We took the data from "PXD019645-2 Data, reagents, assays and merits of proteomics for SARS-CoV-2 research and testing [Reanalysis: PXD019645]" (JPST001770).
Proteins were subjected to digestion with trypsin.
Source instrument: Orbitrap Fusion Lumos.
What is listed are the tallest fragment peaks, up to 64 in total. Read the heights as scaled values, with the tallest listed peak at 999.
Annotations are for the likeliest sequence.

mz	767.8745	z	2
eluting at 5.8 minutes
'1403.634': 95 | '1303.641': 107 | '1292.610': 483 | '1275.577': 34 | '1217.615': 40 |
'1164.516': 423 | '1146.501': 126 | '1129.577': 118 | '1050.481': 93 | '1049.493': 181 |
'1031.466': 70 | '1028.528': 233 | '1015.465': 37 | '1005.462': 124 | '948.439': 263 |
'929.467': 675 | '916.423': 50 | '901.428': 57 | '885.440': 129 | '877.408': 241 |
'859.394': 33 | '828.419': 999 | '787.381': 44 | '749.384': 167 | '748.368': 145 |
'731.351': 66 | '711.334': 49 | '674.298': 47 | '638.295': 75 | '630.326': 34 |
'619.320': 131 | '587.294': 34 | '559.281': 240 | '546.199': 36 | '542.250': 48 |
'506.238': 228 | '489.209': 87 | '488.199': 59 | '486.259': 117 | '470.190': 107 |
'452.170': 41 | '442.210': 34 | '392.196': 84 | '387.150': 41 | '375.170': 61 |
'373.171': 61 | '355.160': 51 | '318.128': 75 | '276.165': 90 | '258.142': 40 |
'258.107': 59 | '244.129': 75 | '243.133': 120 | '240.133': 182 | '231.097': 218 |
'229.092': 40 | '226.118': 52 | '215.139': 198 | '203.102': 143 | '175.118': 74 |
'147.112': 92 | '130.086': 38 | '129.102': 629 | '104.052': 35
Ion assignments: 147.112: y_1, 392.196: y_3, 506.238: y_4, 619.320: y_5, 748.368: y_6, 877.408: y_7, 948.439: y_8, 1049.493: y_9, 1164.516: y_10, 1292.610: y_11, 711.334: y_12²⁺, 243.133: b_2, 486.259: b_4, 787.381: b_7, 916.423: b_8, 129.102: y_1-H2O, 130.086: y_1-NH3, 375.170: y_3-NH3, 489.209: y_4-NH3, 859.394: y_7-H2O, 1146.501: y_10-H2O, 1275.577: y_11-NH3, 638.295: y_11-NH3²⁺, 1403.634: y_12-H2O, 215.139: a_2, 229.092: internal NN, 240.133: internal EK-H2O, 244.129: internal KD, 258.142: internal EK, 355.160: internal EKD-H2O, 373.171: internal EKD, 104.052: imm(M)
Leading candidate: IEKDTAEEINNMK - 0.99
Formula: C63H107N17O25S; Calculated monoisotopic mass: 1533.7345 Da; Explained intensity: 51%; Backbone bonds with an ion: 11 of 12; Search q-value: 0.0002